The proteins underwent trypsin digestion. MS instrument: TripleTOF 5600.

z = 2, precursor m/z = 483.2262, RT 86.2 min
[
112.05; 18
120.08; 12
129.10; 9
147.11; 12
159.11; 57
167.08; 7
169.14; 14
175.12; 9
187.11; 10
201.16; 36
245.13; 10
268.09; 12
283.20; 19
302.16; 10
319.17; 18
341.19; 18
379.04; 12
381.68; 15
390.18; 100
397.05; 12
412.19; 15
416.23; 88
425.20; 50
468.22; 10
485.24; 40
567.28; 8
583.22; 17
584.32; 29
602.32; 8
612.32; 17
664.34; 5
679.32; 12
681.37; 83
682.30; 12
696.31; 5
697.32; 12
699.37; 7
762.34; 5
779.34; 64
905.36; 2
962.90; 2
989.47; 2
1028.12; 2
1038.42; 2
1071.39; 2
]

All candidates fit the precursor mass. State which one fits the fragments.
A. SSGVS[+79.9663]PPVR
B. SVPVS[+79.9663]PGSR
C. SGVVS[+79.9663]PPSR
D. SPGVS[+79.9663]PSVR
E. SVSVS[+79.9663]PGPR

The answer is B, SVPVS[+79.9663]PGSR.

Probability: 99%
What each peak is: a2 159.11, y1 175.12, b2 187.11, y2-NH3 245.13, y3 319.17, y7-H3PO4++ 341.19, y7++ 390.18, y4 416.23, y5-H3PO4 485.24, y5 583.22, y6-H3PO4 584.32, y7-H3PO4 681.37, y6 682.30, y7 779.34